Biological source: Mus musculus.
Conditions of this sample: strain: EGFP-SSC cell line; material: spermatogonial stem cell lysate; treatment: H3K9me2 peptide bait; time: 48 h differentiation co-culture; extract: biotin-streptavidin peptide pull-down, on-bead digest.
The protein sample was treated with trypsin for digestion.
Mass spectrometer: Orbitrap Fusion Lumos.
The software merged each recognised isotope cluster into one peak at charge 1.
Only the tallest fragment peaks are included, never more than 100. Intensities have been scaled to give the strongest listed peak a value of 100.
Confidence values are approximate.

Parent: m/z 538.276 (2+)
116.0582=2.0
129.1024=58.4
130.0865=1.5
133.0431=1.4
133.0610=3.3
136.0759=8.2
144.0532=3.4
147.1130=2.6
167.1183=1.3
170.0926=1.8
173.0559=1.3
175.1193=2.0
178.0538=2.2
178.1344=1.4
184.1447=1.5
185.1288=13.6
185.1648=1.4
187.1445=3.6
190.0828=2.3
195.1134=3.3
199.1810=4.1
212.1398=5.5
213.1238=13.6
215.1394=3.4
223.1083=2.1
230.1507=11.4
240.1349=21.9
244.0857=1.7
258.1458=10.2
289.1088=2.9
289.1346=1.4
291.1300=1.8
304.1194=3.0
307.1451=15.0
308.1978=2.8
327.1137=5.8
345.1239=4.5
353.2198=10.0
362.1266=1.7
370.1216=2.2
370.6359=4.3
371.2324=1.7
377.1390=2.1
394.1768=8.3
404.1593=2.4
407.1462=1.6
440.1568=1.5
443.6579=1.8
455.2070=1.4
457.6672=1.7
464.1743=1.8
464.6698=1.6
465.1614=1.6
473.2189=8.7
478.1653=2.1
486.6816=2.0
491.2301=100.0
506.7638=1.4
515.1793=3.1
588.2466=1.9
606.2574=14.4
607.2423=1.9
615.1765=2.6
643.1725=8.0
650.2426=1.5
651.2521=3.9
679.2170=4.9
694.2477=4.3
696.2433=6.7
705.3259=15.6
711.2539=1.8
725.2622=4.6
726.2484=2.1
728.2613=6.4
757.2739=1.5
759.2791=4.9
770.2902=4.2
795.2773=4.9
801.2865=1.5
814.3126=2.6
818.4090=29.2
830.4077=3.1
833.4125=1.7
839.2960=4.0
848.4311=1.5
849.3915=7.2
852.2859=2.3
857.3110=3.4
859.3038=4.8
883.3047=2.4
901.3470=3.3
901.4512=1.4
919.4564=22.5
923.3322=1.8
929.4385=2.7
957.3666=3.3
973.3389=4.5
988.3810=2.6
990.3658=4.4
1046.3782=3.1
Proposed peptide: [Carbamidomethyl]-VTLVDPSC[Carbamidomethyl]K
Estimated probability: 85%
Chemical formula: C45H78N12O16S | Theoretical neutral mass: 1074.5379 Da | Share of listed intensity explained: 60% | Bond coverage: 8 of 8 | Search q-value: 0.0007 | Source protein: Melanoma-associated antigen B4 (Mageb4, A2A9R3) | Organism: Mus musculus | Measured neutral mass: 1074.537 Da | Order not fixed by the main ion series: none
Identified fragments:
| m/z | ion |
|---|---|
| 147.1130 | y1 |
| 307.1451 | y2 |
| 394.1768 | y3 |
| 491.2301 | y4 |
| 606.2574 | y5 |
| 705.3259 | y6 |
| 818.4090 | y7 |
| 919.4564 | y8 |
| 258.1458 | b2 |
| 371.2324 | b3 |
| 929.4385 | b8 |
| 130.0865 | y1-NH3 |
| 289.1346 | y2-H2O |
| 473.2189 | y4-H2O |
| 588.2466 | y5-H2O |
| 901.4512 | y8-H2O |
| 240.1349 | b2-H2O |
| 353.2198 | b3-H2O |
| 129.1024 | a1 |
| 230.1507 | a2 |
| 187.1445 | int. TL-CO |
| 215.1394 | int. TL |
| 327.1137 | int. PSC[Carbamidomethyl]-H2O |
| 345.1239 | int. PSC[Carbamidomethyl] |
| 133.0431 | imm. C(cam) |